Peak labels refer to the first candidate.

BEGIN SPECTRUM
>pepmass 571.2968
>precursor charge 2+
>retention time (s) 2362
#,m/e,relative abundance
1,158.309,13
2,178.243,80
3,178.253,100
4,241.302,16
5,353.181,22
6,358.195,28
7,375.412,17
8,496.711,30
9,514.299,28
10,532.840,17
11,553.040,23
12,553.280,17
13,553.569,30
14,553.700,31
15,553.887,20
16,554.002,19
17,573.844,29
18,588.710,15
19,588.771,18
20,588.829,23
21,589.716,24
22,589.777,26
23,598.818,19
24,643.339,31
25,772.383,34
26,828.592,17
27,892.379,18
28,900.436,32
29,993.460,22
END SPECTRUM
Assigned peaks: y3+ (358.20) | y4+ (514.30) | y5+ (643.34) | y6+ (772.38) | y7+ (900.44) | b3-NH3+ (353.18) | b8-NH3+ (993.46)
Proposed peptides:
#1 QLQEERPEL 0.99
PTMs: none
Elemental formula: C48H80N14O18
Error: +1.4 ppm
Bond coverage: 5 of 8
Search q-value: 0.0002
Protein's organism: Homo sapiens
Measured neutral mass: 1140.579 Da

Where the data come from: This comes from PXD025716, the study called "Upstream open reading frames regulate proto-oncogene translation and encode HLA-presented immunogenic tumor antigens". The sample analysed here came from Homo sapiens. Sample conditions: material: CD34-enriched hematopoietic progenitor cells from mobilized blood; clinical group: benign (no hematological malignancy); extract: HLA class I peptides (W6/32 immunoaffinity); method: nano-LC-MS/MS, Orbitrap Fusion Lumos, CID, positive. Undigested sample; no protease applied. Precursors were fragmented using CID.